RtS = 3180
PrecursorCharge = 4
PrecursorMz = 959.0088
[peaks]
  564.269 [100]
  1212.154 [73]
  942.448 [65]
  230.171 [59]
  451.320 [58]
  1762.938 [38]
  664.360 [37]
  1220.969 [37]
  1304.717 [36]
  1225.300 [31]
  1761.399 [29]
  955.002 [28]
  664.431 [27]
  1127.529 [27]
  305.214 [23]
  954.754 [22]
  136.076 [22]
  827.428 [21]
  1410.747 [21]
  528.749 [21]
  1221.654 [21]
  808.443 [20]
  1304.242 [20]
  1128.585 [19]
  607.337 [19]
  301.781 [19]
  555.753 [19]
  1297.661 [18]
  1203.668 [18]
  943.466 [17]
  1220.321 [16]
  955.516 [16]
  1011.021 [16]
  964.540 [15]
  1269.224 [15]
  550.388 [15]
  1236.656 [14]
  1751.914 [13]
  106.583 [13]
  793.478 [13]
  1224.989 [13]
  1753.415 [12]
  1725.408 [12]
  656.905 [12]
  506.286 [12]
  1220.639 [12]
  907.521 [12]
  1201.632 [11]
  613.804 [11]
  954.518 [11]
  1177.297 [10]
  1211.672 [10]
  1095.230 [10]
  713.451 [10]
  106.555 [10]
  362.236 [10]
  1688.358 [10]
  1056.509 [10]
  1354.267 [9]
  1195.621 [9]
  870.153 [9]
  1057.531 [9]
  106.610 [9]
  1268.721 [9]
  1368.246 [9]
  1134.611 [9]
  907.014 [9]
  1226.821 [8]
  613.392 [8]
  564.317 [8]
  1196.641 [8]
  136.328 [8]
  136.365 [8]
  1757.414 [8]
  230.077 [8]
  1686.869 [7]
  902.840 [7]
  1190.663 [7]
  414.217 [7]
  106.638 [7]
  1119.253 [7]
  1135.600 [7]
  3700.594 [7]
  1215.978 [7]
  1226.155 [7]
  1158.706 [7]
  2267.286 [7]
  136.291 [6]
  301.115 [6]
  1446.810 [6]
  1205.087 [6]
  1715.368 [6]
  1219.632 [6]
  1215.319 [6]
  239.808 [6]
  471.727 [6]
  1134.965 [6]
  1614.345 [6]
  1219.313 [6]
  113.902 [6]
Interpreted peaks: 451.320 y1 | 550.388 y2 | 664.431 y3 | 793.478 y4 | 613.392 y5^2 | 656.905 y6^2 | 713.451 y7^2 | 907.014 y10^2 | 964.540 y11^2 | 1212.154 y17^2 | 808.443 y17^3 | 902.840 y20^3 | 362.236 b1 | 506.286 b3 | 607.337 b4 | 664.360 b5 | 827.428 b6 | 942.448 b7 | 1127.529 b9 | 1095.230 b27^3 | 955.516 y11-H2O^2 | 954.518 precursor-H2O^4 | 954.754 precursor-NH3^4 | 301.115 internal-DNA | 136.076 immonium Y | 305.214 cleaved tag | 907.521 y10^2 iso1 | 955.002 precursor-NH3^4 iso1
Candidate: (tmtpro)-GGSTGYDNAVALPAGGRGDEEELSK(tmtpro)ENVK(tmtpro) (99%)
Modifications: a TMTpro tag on the N-terminus, a TMTpro tag on K25 and a TMTpro tag on K29
Molecular formula: C145[13C]21H269N39[15N]6O57
Intensity explained: 38%
Bond coverage: 17 of 28
Order taken from the database: G2-S3, N8-A9, V10-L12, P13-G18

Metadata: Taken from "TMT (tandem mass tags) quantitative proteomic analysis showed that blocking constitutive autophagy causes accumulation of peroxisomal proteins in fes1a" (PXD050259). Species: Arabidopsis thaliana. Digestion: trypsin. Instrument used: Q Exactive HF. Fragmentation used: HCD.